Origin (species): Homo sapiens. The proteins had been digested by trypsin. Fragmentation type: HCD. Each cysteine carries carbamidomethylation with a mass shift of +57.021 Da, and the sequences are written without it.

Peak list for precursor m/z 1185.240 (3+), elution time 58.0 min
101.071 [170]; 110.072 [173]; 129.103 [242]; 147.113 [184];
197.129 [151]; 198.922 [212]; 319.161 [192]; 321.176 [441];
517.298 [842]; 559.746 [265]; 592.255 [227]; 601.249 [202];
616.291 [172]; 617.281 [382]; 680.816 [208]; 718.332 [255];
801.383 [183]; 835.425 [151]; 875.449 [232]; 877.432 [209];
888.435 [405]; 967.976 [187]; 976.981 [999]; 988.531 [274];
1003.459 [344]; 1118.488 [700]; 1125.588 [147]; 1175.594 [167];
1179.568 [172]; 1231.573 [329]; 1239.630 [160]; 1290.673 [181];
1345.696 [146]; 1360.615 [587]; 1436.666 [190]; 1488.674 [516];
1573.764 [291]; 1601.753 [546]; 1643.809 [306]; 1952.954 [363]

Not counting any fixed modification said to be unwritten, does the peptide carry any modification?
The answer is no.

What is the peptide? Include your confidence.
RNCSVTGIDDLEQIPADTTDINHLETQPVSSK, almost certain, 99%

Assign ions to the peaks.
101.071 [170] immonium Q; 110.072 [173] immonium H; 129.103 [242] y1-H2O; 147.113 [184] y1;
197.129 [151] int PV; 198.922 [212] unknown; 319.161 [192] unknown; 321.176 [441] y3;
517.298 [842] y5; 559.746 [265] b10++; 592.255 [227] unknown; 601.249 [202] int PADTTD;
616.291 [172] b11++; 617.281 [382] b5; 680.816 [208] b12++; 718.332 [255] b6;
801.383 [183] b14++; 835.425 [151] y15++; 875.449 [232] y8; 877.432 [209] unknown;
888.435 [405] b8; 967.976 [187] y18-H2O++; 976.981 [999] y18++; 988.531 [274] y9;
1003.459 [344] b9; 1118.488 [700] b10; 1125.588 [147] y10; 1175.594 [167] unknown;
1179.568 [172] precursor-NH3+++; 1231.573 [329] b11; 1239.630 [160] y11; 1290.673 [181] unknown;
1345.696 [146] unknown; 1360.615 [587] b12; 1436.666 [190] unknown; 1488.674 [516] b13;
1573.764 [291] a14; 1601.753 [546] b14; 1643.809 [306] unknown; 1952.954 [363] y18

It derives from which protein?
Outer kinetochore KNL1 complex subunit KNL1 (KNL1, Q8NG31), residues 1687 to 1718.

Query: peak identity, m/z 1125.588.
The signal at m/z 1125.588 corresponds to y10, namely the last 10 residues (HLETQPVSSK), charge 1+.

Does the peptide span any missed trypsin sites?
Yes; the enzyme missed 1, after R1.